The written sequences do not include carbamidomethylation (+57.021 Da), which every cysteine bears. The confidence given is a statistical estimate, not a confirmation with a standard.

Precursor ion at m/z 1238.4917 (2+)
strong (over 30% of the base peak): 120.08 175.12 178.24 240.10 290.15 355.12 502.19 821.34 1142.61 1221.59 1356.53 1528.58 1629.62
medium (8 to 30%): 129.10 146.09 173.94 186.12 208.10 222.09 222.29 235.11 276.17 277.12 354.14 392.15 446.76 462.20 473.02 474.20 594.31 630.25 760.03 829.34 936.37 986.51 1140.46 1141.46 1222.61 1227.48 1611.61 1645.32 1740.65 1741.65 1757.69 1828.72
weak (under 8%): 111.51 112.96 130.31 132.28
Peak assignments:
  175.12 y1+
  290.15 y2+
  462.20 y4+
  821.34 y8+
  936.37 y9+
  1140.46 y11+
  1227.48 y12+
  1356.53 y13+
  1528.58 y15+
  1629.62 y16+
  1757.69 y17+
  1828.72 y18+
  1611.61 y16-H2O+
  1740.65 y17-NH3+
  240.10 b2-NH3+
  354.14 b3-H2O+
  355.12 b3-NH3+
  502.19 b4-NH3+
  630.25 b5-H2O+
  829.34 b7-H2O+
  277.12 FE internal
  392.15 DFE internal
  120.08 F immonium
  1141.46 y11+ iso1
  1741.65 y17-NH3+ iso1
Plausible peptides:
  QQDFEAQTGDESGFDGTNSGDDR [almost certain, 99%]
Modifications: none | Molecular formula: C98H142N30O46 | Calculated mass: 2474.9694 Da | Mass error: -0.2 ppm | Matched intensity: 66% | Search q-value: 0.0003 | Residues whose order the peaks leave open: Q1-E5, G9-D10, G13-F14, G16-S19, G20-D21

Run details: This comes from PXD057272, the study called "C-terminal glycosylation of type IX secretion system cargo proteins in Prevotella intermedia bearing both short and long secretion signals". Species sampled: Prevotella intermedia ATCC 25611 = DSM 20706. Sample details: strain: ATCC 25611; medium: brain-heart infusion and tryptic soy broth with hemin, vitamin K and cysteine; time: 24 h growth. Protease: trypsin. The spectra were recorded on Orbitrap Fusion Lumos.